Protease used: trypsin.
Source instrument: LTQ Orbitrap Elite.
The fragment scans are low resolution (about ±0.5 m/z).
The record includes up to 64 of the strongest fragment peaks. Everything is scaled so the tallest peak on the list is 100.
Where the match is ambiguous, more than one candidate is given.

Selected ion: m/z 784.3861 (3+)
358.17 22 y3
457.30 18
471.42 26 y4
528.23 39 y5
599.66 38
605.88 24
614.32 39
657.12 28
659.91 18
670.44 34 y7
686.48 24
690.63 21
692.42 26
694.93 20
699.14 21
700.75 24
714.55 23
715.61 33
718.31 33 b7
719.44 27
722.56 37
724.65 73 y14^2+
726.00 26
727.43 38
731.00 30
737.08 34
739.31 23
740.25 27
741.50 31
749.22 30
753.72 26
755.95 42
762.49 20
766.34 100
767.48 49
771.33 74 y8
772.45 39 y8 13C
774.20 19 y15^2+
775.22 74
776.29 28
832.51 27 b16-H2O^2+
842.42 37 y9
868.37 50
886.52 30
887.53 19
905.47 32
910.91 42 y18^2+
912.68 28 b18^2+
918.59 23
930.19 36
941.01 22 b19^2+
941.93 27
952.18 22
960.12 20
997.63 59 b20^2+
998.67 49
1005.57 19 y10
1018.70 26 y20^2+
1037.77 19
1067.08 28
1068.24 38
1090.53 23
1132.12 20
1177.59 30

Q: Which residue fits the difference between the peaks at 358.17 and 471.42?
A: gap=113.25; residue=leucine or isoleucine (L/I); residue mass=113.08

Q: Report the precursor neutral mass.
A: M = (m/z − 1.00728) × 3 = 2350.136 Da.

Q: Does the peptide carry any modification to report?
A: No, nothing to report.

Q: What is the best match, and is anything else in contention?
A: SLDDTDASVINTNYATAAGLNPK
Confidence: 0.99

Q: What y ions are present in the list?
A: y3, y4, y5, y7, y8, y9, y10, y14, y15, y18 and y20.

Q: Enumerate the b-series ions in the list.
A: b7, b18, b19 and b20.